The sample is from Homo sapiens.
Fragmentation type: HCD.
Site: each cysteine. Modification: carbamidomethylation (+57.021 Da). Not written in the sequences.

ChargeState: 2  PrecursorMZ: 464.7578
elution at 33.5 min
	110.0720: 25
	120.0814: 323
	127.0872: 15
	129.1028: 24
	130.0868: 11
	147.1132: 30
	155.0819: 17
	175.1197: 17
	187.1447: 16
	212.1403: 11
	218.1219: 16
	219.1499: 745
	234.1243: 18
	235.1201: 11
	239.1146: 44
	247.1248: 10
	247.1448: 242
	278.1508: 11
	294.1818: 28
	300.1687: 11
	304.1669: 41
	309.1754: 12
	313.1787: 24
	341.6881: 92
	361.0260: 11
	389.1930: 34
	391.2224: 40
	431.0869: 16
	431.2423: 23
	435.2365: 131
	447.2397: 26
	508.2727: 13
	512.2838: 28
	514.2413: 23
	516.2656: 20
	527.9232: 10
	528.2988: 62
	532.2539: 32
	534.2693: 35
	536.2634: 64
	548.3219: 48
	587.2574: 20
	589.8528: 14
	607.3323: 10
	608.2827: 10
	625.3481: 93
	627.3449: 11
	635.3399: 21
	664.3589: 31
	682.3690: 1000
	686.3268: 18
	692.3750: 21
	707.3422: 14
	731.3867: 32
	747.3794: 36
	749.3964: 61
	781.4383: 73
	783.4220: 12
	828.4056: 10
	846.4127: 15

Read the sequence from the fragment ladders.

The neutral mass of the precursor (m/z 464.7578, 2+) is 927.501 Da.

y series, read from the C-terminus, starting from water plus a proton (19.018):
y1 147.1132: +128.0954 = K
y2 294.1818: +147.0686 = F
y3 431.2423: +137.0605 = H
y4 528.2988: +97.0565 = P
y5 625.3481: +97.0493 = P
y6 682.3690: +57.0209 = G
y7 781.4383: +99.0693 = V
Subtract the last y ion from the whole peptide (MH+): 147.07 = F

b series, N-terminal end first, starting from the mass of a proton (1.007):
b2 247.1448: +246.1375 = maybe F + V; order not shown
b3 304.1669: +57.0221 = G

The matched peptide is FVGPPHFK, calculated mass 927.497 Da.

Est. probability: 0.99
Peaks accounted for: 110.07 (imm. H), 120.08 (imm. F), 127.09 (int GP-28), 129.10 (y1-18), 130.09 (y1-17), 147.11 (y1), 155.08 (int GP), 219.15 (a2), 235.12 (int PH), 247.14 (b2), 294.18 (y2), 304.17 (b3), 313.18 (y5^2), 341.69 (y6^2), 389.19 (int GPPH), 391.22 (y7^2), 431.24 (y3), 528.30 (y4), 625.35 (y5), 682.37 (y6), 781.44 (y7)